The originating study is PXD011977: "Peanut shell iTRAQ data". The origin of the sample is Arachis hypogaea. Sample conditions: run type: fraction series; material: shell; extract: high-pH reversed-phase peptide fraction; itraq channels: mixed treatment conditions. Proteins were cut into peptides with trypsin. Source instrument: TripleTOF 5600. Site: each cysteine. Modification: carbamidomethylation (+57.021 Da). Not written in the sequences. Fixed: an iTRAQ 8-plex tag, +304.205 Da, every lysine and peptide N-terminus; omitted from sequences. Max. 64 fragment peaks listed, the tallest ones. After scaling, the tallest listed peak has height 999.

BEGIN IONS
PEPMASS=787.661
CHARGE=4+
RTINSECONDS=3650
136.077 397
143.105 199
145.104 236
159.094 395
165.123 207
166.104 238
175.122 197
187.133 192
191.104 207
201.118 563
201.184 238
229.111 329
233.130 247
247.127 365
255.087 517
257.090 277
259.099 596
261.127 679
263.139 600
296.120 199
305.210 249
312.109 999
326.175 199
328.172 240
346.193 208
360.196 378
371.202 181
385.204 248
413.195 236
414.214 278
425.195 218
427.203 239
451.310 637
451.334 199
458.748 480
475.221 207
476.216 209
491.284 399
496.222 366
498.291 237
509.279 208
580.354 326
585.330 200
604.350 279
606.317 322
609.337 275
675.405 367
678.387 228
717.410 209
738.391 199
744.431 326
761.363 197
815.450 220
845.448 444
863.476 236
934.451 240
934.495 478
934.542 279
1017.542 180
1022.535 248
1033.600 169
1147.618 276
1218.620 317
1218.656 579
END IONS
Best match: GELASTAVNAPMVPSEVLTELQPYVDL
Assignment confidence: 0.90
Lower-ranked matches: none in contention
Matched intensity: 21%
Bond coverage: 10 of 26
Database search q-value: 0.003
Neutral mass: 3146.615 Da
Peptide ends: one end was not made by the enzyme
Marked peaks: 247.127 (y2 +DL); 346.193 (y3 +V); 606.317 (y5 +PY); 491.284 (b2 +GE); 604.350 (b3 +L); 675.405 (b4 +A); 863.476 (b6 +ST); 1033.600 (b8 +AV); 1147.618 (b9 +N); 1218.656 (b10 +A); 744.431 (b5-H2O); 136.077 (Imm-Y); 305.210 (whole tag)